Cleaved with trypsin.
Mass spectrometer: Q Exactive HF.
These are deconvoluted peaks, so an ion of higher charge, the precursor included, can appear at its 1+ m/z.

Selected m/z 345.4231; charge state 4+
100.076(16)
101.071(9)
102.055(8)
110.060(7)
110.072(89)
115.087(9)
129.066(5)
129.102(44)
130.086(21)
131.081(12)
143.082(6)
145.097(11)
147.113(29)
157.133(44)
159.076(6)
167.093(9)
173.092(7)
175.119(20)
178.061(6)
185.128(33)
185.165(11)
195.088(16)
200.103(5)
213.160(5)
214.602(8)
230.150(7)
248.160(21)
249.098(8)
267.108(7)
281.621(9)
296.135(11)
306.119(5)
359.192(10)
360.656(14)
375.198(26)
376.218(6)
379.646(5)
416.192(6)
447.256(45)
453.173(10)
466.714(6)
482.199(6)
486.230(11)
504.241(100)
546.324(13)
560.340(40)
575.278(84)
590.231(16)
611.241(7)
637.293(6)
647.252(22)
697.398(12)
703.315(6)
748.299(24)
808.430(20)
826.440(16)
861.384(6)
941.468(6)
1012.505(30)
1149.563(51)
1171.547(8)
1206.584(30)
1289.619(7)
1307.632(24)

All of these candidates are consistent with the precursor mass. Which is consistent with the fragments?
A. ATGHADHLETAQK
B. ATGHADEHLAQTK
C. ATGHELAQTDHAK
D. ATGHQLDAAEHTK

(B)
b and y ions matched: 11 for A, 14 for B, 7 for C and 8 for D.

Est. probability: 99%
Fragment annotation: immonium Q 101.071 | immonium E 102.055 | immonium H 110.072 | y1-H2O 129.102 | y1-NH3 130.086 | int. TG-CO 131.081 | a2 145.097 | y1 147.113 | int. LA-CO 157.133 | int. TG 159.076 | int. GH-CO 167.093 | b2 173.092 | int. LA 185.128 | int. GH 195.088 | int. AQ 200.103 | y2-H2O 230.150 | y2 248.160 | int. EH-H2O 249.098 | int. EH 267.108 | int. TGH 296.135 | y3-NH3 359.192 | y3 376.218 | y4 447.256 | int. HADE 453.173 | b9^2+ 466.714 | y5 560.340 | y6 697.398 | y7-H2O 808.430 | y7 826.440 | y8 941.468 | y9 1012.505 | y10 1149.563 | y11 1206.584 | y12-H2O 1289.619 | y12 1307.632